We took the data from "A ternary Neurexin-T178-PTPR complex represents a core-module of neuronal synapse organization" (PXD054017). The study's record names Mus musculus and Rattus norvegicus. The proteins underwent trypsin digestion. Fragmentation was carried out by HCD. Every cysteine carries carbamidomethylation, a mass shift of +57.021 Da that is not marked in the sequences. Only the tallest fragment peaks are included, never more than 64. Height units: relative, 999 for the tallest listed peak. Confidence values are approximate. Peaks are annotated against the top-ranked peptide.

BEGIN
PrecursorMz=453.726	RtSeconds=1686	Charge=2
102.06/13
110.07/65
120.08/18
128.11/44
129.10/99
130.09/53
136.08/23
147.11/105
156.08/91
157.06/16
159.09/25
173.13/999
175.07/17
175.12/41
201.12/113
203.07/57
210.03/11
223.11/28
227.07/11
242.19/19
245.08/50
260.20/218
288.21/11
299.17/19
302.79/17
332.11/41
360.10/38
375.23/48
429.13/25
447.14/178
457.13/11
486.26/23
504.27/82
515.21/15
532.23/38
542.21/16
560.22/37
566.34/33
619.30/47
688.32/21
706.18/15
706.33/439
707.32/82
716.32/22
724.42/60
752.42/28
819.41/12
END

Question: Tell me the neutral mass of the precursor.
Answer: It is 905.437 Da, since (m/z − 1.00728) × 2 gives that value.

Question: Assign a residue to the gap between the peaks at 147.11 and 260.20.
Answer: Here the gap is 113.09, a match for leucine or isoleucine (L/I) with its residue mass of 113.08.

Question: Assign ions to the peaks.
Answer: 147.11 y1 +K; 260.20 y2 +L; 375.23 y3 +D; 504.27 y4 +E; 619.30 y5 +D; 706.33 y6 +S; 819.41 y7 +L; 201.12 b2 +SL; 532.23 b5 +SDE; 129.10 y1-H2O; 130.09 y1-NH3; 242.19 y2-H2O; 486.26 y4-H2O; 688.32 y6-H2O; 173.13 a2; 175.07 internal-SD-CO; 203.07 internal-SD; 227.07 internal-DE-H2O; 245.08 internal-DE; 332.11 internal-SDE; 360.10 internal-DED; 447.14 internal-SDED; 102.06 Imm-E

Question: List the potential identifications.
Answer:
* SLSDEDLK | 0.99

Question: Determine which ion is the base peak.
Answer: Assignment for m/z 173.13: a2, i.e. the first 2 residues (SL), charge 1+, minus CO.

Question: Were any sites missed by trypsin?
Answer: Zero missed sites.

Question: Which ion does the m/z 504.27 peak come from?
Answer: Assignment for m/z 504.27: y4, i.e. the last 4 residues (EDLK), charge 1+.

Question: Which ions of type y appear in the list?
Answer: y1, y2, y3, y4, y5, y6 and y7.